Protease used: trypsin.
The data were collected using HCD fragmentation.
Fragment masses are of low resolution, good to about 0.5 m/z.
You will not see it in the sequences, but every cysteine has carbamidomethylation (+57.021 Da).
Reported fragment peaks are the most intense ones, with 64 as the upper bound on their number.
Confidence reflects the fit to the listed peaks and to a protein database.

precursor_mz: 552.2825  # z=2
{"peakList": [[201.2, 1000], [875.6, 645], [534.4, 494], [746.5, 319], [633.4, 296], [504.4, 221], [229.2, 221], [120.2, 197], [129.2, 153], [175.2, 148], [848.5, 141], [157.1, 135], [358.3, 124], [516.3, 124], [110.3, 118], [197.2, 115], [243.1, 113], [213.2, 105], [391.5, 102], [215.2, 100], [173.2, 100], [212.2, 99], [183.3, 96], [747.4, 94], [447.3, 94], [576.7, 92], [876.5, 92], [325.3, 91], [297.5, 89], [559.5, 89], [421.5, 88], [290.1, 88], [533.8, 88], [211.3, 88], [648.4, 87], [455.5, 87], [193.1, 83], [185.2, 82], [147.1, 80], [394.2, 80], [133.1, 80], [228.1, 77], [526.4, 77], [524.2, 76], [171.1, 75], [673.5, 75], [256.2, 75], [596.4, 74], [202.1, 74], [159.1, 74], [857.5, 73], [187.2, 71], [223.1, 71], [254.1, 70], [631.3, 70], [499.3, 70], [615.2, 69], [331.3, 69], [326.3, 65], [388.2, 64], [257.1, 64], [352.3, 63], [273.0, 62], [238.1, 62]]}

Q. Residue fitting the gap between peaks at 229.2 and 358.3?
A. Gap: 129.1 | Match: glutamate (E) | Residue mass: 129.0

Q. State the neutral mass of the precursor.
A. From (m/z − 1.00728) × 2 we get 1102.550 Da.

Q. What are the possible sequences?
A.
#1 DIELEITDR, 99%

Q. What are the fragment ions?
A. y1 at 175.2, y2 at 290.1, y4 at 504.4, y5 at 633.4, y6 at 746.5, y7 at 875.6, b2 at 229.2, b3 at 358.3, y7-H2O at 857.5, a2 at 201.2, y6 isotope at 747.4, y7 isotope at 876.5

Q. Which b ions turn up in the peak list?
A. b2 and b3.

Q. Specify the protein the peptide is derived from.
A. Uncharacterized protein (DR_1748, Q9RTL2), residues 48 to 56.

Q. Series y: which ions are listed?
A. y1, y2, y4, y5, y6 and y7.

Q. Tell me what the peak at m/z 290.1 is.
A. Assignment for m/z 290.1: y2, i.e. the last 2 residues (DR), charge 1+.